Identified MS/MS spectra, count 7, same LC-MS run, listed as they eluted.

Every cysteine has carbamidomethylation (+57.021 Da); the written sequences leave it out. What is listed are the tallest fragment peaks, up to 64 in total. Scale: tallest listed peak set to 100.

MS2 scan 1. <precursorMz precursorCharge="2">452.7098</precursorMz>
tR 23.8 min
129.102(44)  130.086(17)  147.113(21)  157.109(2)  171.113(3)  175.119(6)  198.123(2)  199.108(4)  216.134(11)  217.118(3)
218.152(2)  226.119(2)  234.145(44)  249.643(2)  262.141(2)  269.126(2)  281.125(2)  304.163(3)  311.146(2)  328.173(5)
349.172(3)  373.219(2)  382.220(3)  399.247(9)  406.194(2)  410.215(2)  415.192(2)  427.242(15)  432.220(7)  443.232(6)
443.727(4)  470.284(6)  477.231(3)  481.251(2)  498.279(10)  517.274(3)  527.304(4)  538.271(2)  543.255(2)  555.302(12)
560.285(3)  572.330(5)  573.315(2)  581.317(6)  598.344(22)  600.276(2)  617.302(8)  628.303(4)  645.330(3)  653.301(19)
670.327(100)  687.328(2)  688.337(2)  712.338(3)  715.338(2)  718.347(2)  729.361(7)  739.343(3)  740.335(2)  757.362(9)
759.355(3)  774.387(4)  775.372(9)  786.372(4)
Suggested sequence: EGTGQQER [0.90]
Modifications: none
Calculated monoisotopic mass: 903.4046 Da
Error: +0.5 ppm
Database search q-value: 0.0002
Protein's organism: Homo sapiens
Order not fixed by the main ion series: none
Marked peaks:
129.102(44) [unknown]  130.086(17) [unknown]  147.113(21) [unknown]  157.109(2) [y1-H2O]  171.113(3) [unknown]  175.119(6) [y1]  198.123(2) [unknown]  199.108(4) [unknown]  216.134(11) [unknown]  217.118(3) [unknown]
218.152(2) [unknown]  226.119(2) [unknown]  234.145(44) [unknown]  249.643(2) [unknown]  262.141(2) [unknown]  269.126(2) [unknown]  281.125(2) [unknown]  304.163(3) [y2]  311.146(2) [unknown]  328.173(5) [unknown]
349.172(3) [unknown]  373.219(2) [unknown]  382.220(3) [unknown]  399.247(9) [unknown]  406.194(2) [unknown]  410.215(2) [unknown]  415.192(2) [y3-NH3]  427.242(15) [unknown]  432.220(7) [y3]  443.232(6) [unknown]
443.727(4) [unknown]  470.284(6) [unknown]  477.231(3) [unknown]  481.251(2) [unknown]  498.279(10) [unknown]  517.274(3) [unknown]  527.304(4) [unknown]  538.271(2) [unknown]  543.255(2) [y4-NH3]  555.302(12) [unknown]
560.285(3) [y4]  572.330(5) [unknown]  573.315(2) [unknown]  581.317(6) [unknown]  598.344(22) [unknown]  600.276(2) [y5-NH3]  617.302(8) [y5]  628.303(4) [unknown]  645.330(3) [unknown]  653.301(19) [unknown]
670.327(100) [unknown]  687.328(2) [unknown]  688.337(2) [unknown]  712.338(3) [unknown]  715.338(2) [unknown]  718.347(2) [y6]  729.361(7) [unknown]  739.343(3) [unknown]  740.335(2) [unknown]  757.362(9) [y7-H2O]
759.355(3) [unknown]  774.387(4) [unknown]  775.372(9) [y7]  786.372(4) [unknown]
Apparently also in the isolation window: RGNVAGDSK [z=2] - y1 147.113, y2 234.145, b3 328.173, y3 349.172, y4 406.194, b4 427.242, y5 477.231, b5 498.279, b6 555.302, b7 670.327

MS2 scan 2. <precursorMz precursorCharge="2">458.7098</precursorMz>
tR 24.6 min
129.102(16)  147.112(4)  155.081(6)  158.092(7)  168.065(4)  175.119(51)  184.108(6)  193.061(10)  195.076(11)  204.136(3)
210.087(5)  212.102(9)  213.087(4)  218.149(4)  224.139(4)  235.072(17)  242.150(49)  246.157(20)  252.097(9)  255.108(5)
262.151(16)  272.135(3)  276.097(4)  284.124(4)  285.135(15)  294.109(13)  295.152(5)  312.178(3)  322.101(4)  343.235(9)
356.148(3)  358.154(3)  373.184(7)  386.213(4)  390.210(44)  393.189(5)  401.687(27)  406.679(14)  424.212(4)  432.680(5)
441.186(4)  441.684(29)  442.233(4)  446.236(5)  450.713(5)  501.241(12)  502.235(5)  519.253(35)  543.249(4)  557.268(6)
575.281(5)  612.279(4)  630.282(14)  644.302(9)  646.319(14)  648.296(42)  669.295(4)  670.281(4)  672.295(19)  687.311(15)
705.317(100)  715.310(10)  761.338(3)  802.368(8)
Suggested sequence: NPGEEQSR [0.99]
Modifications: none
Calculated monoisotopic mass: 915.4046 Da
Error: +0.5 ppm
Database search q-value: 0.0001
Protein's organism: Homo sapiens
Order not fixed by the main ion series: none
Marked peaks:
129.102(16) [unknown]  147.112(4) [unknown]  155.081(6) [int. PG]  158.092(7) [y1-NH3]  168.065(4) [unknown]  175.119(51) [y1]  184.108(6) [a2]  193.061(10) [unknown]  195.076(11) [b2-NH3]  204.136(3) [unknown]
210.087(5) [unknown]  212.102(9) [b2]  213.087(4) [unknown]  218.149(4) [unknown]  224.139(4) [unknown]  235.072(17) [unknown]  242.150(49) [unknown]  246.157(20) [unknown]  252.097(9) [b3-NH3]  255.108(5) [unknown]
262.151(16) [y2]  272.135(3) [unknown]  276.097(4) [unknown]  284.124(4) [int. PGE]  285.135(15) [unknown]  294.109(13) [unknown]  295.152(5) [unknown]  312.178(3) [unknown]  322.101(4) [unknown]  343.235(9) [unknown]
356.148(3) [unknown]  358.154(3) [unknown]  373.184(7) [y3-NH3]  386.213(4) [unknown]  390.210(44) [y3]  393.189(5) [unknown]  401.687(27) [y7++]  406.679(14) [unknown]  424.212(4) [unknown]  432.680(5) [unknown]
441.186(4) [unknown]  441.684(29) [unknown]  442.233(4) [unknown]  446.236(5) [unknown]  450.713(5) [unknown]  501.241(12) [y4-H2O]  502.235(5) [unknown]  519.253(35) [y4]  543.249(4) [unknown]  557.268(6) [unknown]
575.281(5) [unknown]  612.279(4) [unknown]  630.282(14) [y5-H2O]  644.302(9) [unknown]  646.319(14) [unknown]  648.296(42) [y5]  669.295(4) [unknown]  670.281(4) [unknown]  672.295(19) [unknown]  687.311(15) [y6-H2O]
705.317(100) [y6]  715.310(10) [unknown]  761.338(3) [unknown]  802.368(8) [y7]

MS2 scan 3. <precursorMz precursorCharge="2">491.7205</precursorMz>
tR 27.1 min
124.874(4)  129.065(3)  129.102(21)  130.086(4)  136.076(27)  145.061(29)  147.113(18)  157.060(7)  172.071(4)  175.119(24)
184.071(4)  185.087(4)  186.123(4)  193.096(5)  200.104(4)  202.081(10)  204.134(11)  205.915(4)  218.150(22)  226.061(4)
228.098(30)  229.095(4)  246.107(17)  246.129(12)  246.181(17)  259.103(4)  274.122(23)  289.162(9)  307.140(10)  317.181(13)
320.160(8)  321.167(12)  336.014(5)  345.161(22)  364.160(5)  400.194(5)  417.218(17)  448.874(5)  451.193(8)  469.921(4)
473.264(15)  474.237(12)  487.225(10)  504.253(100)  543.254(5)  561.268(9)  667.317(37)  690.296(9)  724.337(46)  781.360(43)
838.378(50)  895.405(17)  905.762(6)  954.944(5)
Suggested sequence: SGGGGYSQNR [0.99]
Modifications: none
Calculated monoisotopic mass: 981.4264 Da
Error: +0.0 ppm
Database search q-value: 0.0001
Protein's organism: Homo sapiens
Order not fixed by the main ion series: none
Marked peaks:
124.874(4) [unknown]  129.065(3) [unknown]  129.102(21) [unknown]  130.086(4) [unknown]  136.076(27) [imm. Y]  145.061(29) [b2]  147.113(18) [unknown]  157.060(7) [unknown]  172.071(4) [int. GGG]  175.119(24) [y1]
184.071(4) [b3-H2O]  185.087(4) [unknown]  186.123(4) [unknown]  193.096(5) [unknown]  200.104(4) [unknown]  202.081(10) [b3]  204.134(11) [unknown]  205.915(4) [unknown]  218.150(22) [unknown]  226.061(4) [unknown]
228.098(30) [unknown]  229.095(4) [int. GGGG]  246.107(17) [unknown]  246.129(12) [unknown]  246.181(17) [unknown]  259.103(4) [b4]  274.122(23) [unknown]  289.162(9) [y2]  307.140(10) [unknown]  317.181(13) [unknown]
320.160(8) [unknown]  321.167(12) [unknown]  336.014(5) [unknown]  345.161(22) [unknown]  364.160(5) [unknown]  400.194(5) [y3-NH3]  417.218(17) [y3]  448.874(5) [unknown]  451.193(8) [unknown]  469.921(4) [unknown]
473.264(15) [unknown]  474.237(12) [unknown]  487.225(10) [y4-NH3]  504.253(100) [y4]  543.254(5) [unknown]  561.268(9) [unknown]  667.317(37) [y5]  690.296(9) [unknown]  724.337(46) [y6]  781.360(43) [y7]
838.378(50) [y8]  895.405(17) [y9]  905.762(6) [unknown]  954.944(5) [unknown]

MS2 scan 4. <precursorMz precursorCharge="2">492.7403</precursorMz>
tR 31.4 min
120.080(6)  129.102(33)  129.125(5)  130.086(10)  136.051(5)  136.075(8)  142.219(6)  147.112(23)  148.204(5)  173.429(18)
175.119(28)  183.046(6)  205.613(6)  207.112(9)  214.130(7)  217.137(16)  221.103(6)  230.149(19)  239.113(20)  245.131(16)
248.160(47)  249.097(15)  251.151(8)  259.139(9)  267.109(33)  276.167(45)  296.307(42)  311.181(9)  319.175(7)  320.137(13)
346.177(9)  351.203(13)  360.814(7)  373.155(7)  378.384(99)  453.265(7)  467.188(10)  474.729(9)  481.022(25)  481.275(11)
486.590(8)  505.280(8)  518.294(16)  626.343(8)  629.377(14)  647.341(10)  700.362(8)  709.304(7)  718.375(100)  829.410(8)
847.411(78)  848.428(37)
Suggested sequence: HEAEIETR [0.99]
Modifications: none
Calculated monoisotopic mass: 983.4672 Da
Error: -1.2 ppm
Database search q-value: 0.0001
Protein's organism: Homo sapiens
Order not fixed by the main ion series: I5-E6
Marked peaks:
120.080(6) [unknown]  129.102(33) [unknown]  129.125(5) [unknown]  130.086(10) [unknown]  136.051(5) [unknown]  136.075(8) [unknown]  142.219(6) [unknown]  147.112(23) [unknown]  148.204(5) [unknown]  173.429(18) [unknown]
175.119(28) [y1]  183.046(6) [unknown]  205.613(6) [unknown]  207.112(9) [unknown]  214.130(7) [unknown]  217.137(16) [unknown]  221.103(6) [unknown]  230.149(19) [unknown]  239.113(20) [a2]  245.131(16) [unknown]
248.160(47) [unknown]  249.097(15) [b2-H2O]  251.151(8) [unknown]  259.139(9) [y2-NH3]  267.109(33) [b2]  276.167(45) [y2]  296.307(42) [unknown]  311.181(9) [unknown]  319.175(7) [unknown]  320.137(13) [b3-H2O]
346.177(9) [unknown]  351.203(13) [unknown]  360.814(7) [unknown]  373.155(7) [unknown]  378.384(99) [unknown]  453.265(7) [unknown]  467.188(10) [b4]  474.729(9) [unknown]  481.022(25) [unknown]  481.275(11) [unknown]
486.590(8) [unknown]  505.280(8) [unknown]  518.294(16) [y4]  626.343(8) [unknown]  629.377(14) [unknown]  647.341(10) [y5]  700.362(8) [y6-H2O]  709.304(7) [b6]  718.375(100) [y6]  829.410(8) [y7-H2O]
847.411(78) [y7]  848.428(37) [unknown]

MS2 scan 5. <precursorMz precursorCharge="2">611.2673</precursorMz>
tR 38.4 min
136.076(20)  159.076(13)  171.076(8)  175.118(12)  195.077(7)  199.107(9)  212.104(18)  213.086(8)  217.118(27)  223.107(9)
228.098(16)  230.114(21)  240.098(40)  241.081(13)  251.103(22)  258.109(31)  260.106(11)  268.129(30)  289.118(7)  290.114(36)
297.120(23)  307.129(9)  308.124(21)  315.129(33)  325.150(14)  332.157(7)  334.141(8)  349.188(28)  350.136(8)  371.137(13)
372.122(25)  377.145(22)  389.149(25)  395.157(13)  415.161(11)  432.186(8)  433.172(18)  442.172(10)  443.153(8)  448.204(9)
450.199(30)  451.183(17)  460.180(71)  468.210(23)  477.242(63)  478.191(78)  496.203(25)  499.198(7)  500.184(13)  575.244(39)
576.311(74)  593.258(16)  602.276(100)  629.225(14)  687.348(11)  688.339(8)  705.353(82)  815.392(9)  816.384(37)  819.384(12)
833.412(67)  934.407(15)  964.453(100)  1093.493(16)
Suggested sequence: TGEDGSNLDDAK [0.90]
Modifications: none
Calculated monoisotopic mass: 1220.5157 Da
Error: +3.6 ppm
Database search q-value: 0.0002
Protein's organism: Homo sapiens
Order not fixed by the main ion series: T1-G2, G5-L8, D9-K12
Marked peaks:
136.076(20) [unknown]  159.076(13) [b2]  171.076(8) [unknown]  175.118(12) [unknown]  195.077(7) [unknown]  199.107(9) [unknown]  212.104(18) [unknown]  213.086(8) [unknown]  217.118(27) [unknown]  223.107(9) [unknown]
228.098(16) [unknown]  230.114(21) [unknown]  240.098(40) [unknown]  241.081(13) [unknown]  251.103(22) [unknown]  258.109(31) [unknown]  260.106(11) [unknown]  268.129(30) [unknown]  289.118(7) [unknown]  290.114(36) [unknown]
297.120(23) [unknown]  307.129(9) [unknown]  308.124(21) [unknown]  315.129(33) [unknown]  325.150(14) [unknown]  332.157(7) [unknown]  334.141(8) [unknown]  349.188(28) [unknown]  350.136(8) [unknown]  371.137(13) [unknown]
372.122(25) [unknown]  377.145(22) [unknown]  389.149(25) [unknown]  395.157(13) [unknown]  415.161(11) [unknown]  432.186(8) [unknown]  433.172(18) [unknown]  442.172(10) [unknown]  443.153(8) [unknown]  448.204(9) [y4]
450.199(30) [unknown]  451.183(17) [unknown]  460.180(71) [unknown]  468.210(23) [unknown]  477.242(63) [unknown]  478.191(78) [unknown]  496.203(25) [unknown]  499.198(7) [unknown]  500.184(13) [unknown]  575.244(39) [unknown]
576.311(74) [unknown]  593.258(16) [unknown]  602.276(100) [unknown]  629.225(14) [unknown]  687.348(11) [unknown]  688.339(8) [unknown]  705.353(82) [unknown]  815.392(9) [unknown]  816.384(37) [unknown]  819.384(12) [y8]
833.412(67) [unknown]  934.407(15) [y9]  964.453(100) [unknown]  1093.493(16) [unknown]
Apparently also in the isolation window: QEMQEVQSSR [z=2] - y1 175.118, b2 258.109, b3 389.149, y4 477.242, y5 576.311, y6 705.353, y7 833.412, y8 964.453, y9 1093.493

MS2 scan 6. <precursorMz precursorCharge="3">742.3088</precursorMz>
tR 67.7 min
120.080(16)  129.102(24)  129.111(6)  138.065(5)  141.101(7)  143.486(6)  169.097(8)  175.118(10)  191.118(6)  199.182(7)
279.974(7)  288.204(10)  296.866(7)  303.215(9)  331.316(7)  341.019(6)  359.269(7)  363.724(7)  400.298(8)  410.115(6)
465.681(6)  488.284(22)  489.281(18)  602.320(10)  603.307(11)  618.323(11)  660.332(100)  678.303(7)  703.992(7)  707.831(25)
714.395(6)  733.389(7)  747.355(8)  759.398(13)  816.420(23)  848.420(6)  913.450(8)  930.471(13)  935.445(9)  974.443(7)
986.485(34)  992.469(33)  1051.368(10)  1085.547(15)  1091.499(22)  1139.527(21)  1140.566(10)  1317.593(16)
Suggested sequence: FKDDDGDEEDENGVGDAELR [0.90]
Modifications: none
Calculated monoisotopic mass: 2223.9040 Da
Error: +0.3 ppm
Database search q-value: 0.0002
Protein's organism: Homo sapiens
Order not fixed by the main ion series: F1-E9, D10-E11, A17-E18
Marked peaks:
120.080(16) [imm. F]  129.102(24) [unknown]  129.111(6) [unknown]  138.065(5) [unknown]  141.101(7) [unknown]  143.486(6) [unknown]  169.097(8) [unknown]  175.118(10) [y1]  191.118(6) [unknown]  199.182(7) [unknown]
279.974(7) [unknown]  288.204(10) [y2]  296.866(7) [unknown]  303.215(9) [unknown]  331.316(7) [unknown]  341.019(6) [unknown]  359.269(7) [unknown]  363.724(7) [unknown]  400.298(8) [unknown]  410.115(6) [unknown]
465.681(6) [unknown]  488.284(22) [y4]  489.281(18) [unknown]  602.320(10) [unknown]  603.307(11) [y5]  618.323(11) [unknown]  660.332(100) [y6]  678.303(7) [unknown]  703.992(7) [unknown]  707.831(25) [unknown]
714.395(6) [unknown]  733.389(7) [unknown]  747.355(8) [unknown]  759.398(13) [y7]  816.420(23) [y8]  848.420(6) [unknown]  913.450(8) [y9-NH3]  930.471(13) [y9]  935.445(9) [unknown]  974.443(7) [unknown]
986.485(34) [unknown]  992.469(33) [unknown]  1051.368(10) [b9]  1085.547(15) [unknown]  1091.499(22) [unknown]  1139.527(21) [unknown]  1140.566(10) [unknown]  1317.593(16) [unknown]

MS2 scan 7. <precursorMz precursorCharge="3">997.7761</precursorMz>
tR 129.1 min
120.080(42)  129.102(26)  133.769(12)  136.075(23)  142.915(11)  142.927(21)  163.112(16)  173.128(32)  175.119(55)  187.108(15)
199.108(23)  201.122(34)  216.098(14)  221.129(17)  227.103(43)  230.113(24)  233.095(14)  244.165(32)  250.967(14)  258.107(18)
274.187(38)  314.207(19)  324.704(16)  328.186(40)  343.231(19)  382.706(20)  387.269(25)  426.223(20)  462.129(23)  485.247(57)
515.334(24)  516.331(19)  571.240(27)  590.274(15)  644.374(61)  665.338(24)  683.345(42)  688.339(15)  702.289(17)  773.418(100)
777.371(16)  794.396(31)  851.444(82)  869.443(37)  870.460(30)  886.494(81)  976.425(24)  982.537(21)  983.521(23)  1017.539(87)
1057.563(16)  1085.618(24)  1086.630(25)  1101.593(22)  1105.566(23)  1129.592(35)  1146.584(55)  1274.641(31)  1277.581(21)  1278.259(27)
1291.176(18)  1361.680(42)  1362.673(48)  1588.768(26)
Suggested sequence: SLLCGEDEAADENPESQEMLEEQLVR [0.99]
Modifications: only the fixed ones
Calculated monoisotopic mass: 2990.3121 Da
Error: -1.9 ppm
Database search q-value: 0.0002
Protein's organism: Homo sapiens
Order not fixed by the main ion series: S1-L2, C4-N13, P14-E15
Marked peaks:
120.080(42) [unknown]  129.102(26) [unknown]  133.769(12) [unknown]  136.075(23) [unknown]  142.915(11) [unknown]  142.927(21) [unknown]  163.112(16) [unknown]  173.128(32) [a2]  175.119(55) [y1]  187.108(15) [unknown]
199.108(23) [unknown]  201.122(34) [b2]  216.098(14) [unknown]  221.129(17) [unknown]  227.103(43) [unknown]  230.113(24) [unknown]  233.095(14) [unknown]  244.165(32) [unknown]  250.967(14) [unknown]  258.107(18) [int. AAD]
274.187(38) [y2]  314.207(19) [b3]  324.704(16) [unknown]  328.186(40) [unknown]  343.231(19) [unknown]  382.706(20) [unknown]  387.269(25) [y3]  426.223(20) [unknown]  462.129(23) [int. CGED]  485.247(57) [unknown]
515.334(24) [y4]  516.331(19) [unknown]  571.240(27) [int. PESQE]  590.274(15) [unknown]  644.374(61) [y5]  665.338(24) [unknown]  683.345(42) [unknown]  688.339(15) [unknown]  702.289(17) [unknown]  773.418(100) [y6]
777.371(16) [unknown]  794.396(31) [y13++]  851.444(82) [unknown]  869.443(37) [unknown]  870.460(30) [unknown]  886.494(81) [y7]  976.425(24) [unknown]  982.537(21) [unknown]  983.521(23) [unknown]  1017.539(87) [y8]
1057.563(16) [unknown]  1085.618(24) [unknown]  1086.630(25) [unknown]  1101.593(22) [unknown]  1105.566(23) [unknown]  1129.592(35) [unknown]  1146.584(55) [y9]  1274.641(31) [y10]  1277.581(21) [unknown]  1278.259(27) [unknown]
1291.176(18) [unknown]  1361.680(42) [y11]  1362.673(48) [y11 isotope]  1588.768(26) [unknown]

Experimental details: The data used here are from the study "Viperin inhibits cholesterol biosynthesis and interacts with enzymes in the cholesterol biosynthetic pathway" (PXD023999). Sample species: Homo sapiens. The study asks how the antiviral protein viperin affects cholesterol biosynthesis and which proteins it binds. FLAG-tagged viperin or empty vector was expressed in HEK293T cells, and anti-FLAG immunoprecipitates were analysed by label-free proteomics in triplicate to define the viperin interactome. Recorded for this sample: strain: HEK293T; material: cells; genotype: 3x-FLAG empty vector; treatment: anti-FLAG pull-down; extract: anti-FLAG immunoprecipitation. Digestion protease: trypsin. The instrument in this experiment was Orbitrap Fusion; ions were fragmented by HCD.